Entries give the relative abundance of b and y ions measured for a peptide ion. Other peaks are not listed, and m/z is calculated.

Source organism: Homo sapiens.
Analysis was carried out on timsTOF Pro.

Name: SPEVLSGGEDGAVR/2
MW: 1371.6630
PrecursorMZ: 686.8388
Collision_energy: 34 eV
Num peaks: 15
314.135 100 b3
402.246 25 y4
413.203 61 b4
517.273 25 y5
526.287 56 b5
613.319 45 b6
646.315 36 y6
703.337 39 y7
760.358 49 y8
847.390 60 y9
960.474 58 y10
971.432 4 b10
1059.543 49 y11
1099.490 8 b12
1188.585 9 y12

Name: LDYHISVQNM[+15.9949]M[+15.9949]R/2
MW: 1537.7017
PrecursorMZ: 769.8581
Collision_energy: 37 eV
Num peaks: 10
529.241 90 b4
583.233 66 y4
642.325 65 b5
711.291 54 y5
729.357 42 b6
810.360 53 y6
828.425 40 b7
897.392 100 y7
1010.476 81 y8
1070.526 61 b9

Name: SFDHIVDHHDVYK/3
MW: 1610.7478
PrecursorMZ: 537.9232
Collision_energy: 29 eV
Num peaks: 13
409.245 100 y3
487.194 52 b4
524.271 70 y4
563.288 68 y9++
602.263 72 b10++
631.817 92 y10++
661.330 55 y5
689.331 67 y11++
699.346 53 b6
733.328 85 b12++
798.389 74 y6
814.373 70 b7
913.416 38 y7

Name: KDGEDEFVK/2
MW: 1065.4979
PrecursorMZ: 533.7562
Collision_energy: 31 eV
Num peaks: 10
301.151 32 b3
522.292 38 y4
545.220 73 b5
637.319 49 y5
674.263 81 b6
766.362 46 y6
821.331 100 b7
823.383 54 y7
920.400 19 b8
938.410 55 y8

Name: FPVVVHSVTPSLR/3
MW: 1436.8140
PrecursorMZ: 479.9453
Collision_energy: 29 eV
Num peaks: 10
472.288 93 y4
542.334 49 b5
547.819 90 y10++
573.336 75 y5
672.404 100 y6
679.393 48 b6
759.436 78 y7
766.425 68 b7
896.495 58 y8
995.563 55 y9

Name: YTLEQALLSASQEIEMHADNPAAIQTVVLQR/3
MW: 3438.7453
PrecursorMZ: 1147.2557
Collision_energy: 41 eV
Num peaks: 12
507.245 53 b4
598.362 100 y11++
706.341 46 b6
715.446 75 y6
819.425 80 b7
843.505 70 y7
932.509 35 b8
1090.578 94 b10
1254.629 62 y23++
1299.131 62 b24++
1367.713 63 y25++
1531.782 46 y28++

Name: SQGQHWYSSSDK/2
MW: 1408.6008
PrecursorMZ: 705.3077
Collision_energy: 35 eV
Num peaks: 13
401.178 100 b4
523.236 76 y5
538.237 94 b5
686.299 63 y6
724.316 47 b6
872.378 59 y7
887.379 46 b7
974.411 41 b8
1009.437 50 y8
1137.496 33 y9
1148.476 76 b10
1194.517 98 y10
1263.503 87 b11

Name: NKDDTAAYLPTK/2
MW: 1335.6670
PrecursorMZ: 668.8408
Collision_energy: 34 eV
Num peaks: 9
345.213 72 y3
458.297 74 y4
645.284 96 b6
692.398 40 y6
879.384 100 b8
979.509 63 y9
1089.521 65 b10
1094.536 69 y10
1190.569 49 b11

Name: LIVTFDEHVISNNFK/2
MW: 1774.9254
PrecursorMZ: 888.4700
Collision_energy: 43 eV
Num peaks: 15
326.244 48 b3
408.224 86 y3
427.292 84 b4
609.299 83 y5
689.387 73 b6
722.383 42 y6
818.429 100 b7
821.452 61 y7
958.510 50 y8
1087.553 86 y9
1167.641 57 b10
1202.580 47 y10
1254.673 17 b11
1349.648 69 y11
1482.759 72 b13

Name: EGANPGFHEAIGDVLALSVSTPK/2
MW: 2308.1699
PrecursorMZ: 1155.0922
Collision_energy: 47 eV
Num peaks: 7
531.314 77 y5
618.346 49 y6
673.294 100 b7
1010.433 73 b10
1123.517 78 b11
1186.668 49 y12
1299.752 51 y13

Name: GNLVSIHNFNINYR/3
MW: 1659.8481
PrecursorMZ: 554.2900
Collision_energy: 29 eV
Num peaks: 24
285.156 38 b3
338.182 19 y2
340.180 23 y5++
384.224 23 b4
452.225 95 y3
471.256 16 b5
491.759 15 b9++
539.265 15 y8++
565.309 13 y4
595.807 35 y9++
639.323 100 y10++
679.352 37 y5
688.857 86 y11++
721.399 6 b7
745.399 75 y12++
802.421 12 y13++
826.421 83 y6
835.442 10 b8
940.464 81 y7
982.510 20 b9
1077.522 35 y8
1096.553 11 b10
1190.607 11 y9
1277.639 9 y10

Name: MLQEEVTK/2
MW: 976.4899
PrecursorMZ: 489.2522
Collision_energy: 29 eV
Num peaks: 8
245.132 73 b2
347.229 53 y3
476.271 34 y4
502.233 46 b4
605.314 37 y5
631.276 45 b5
733.373 84 y6
846.457 100 y7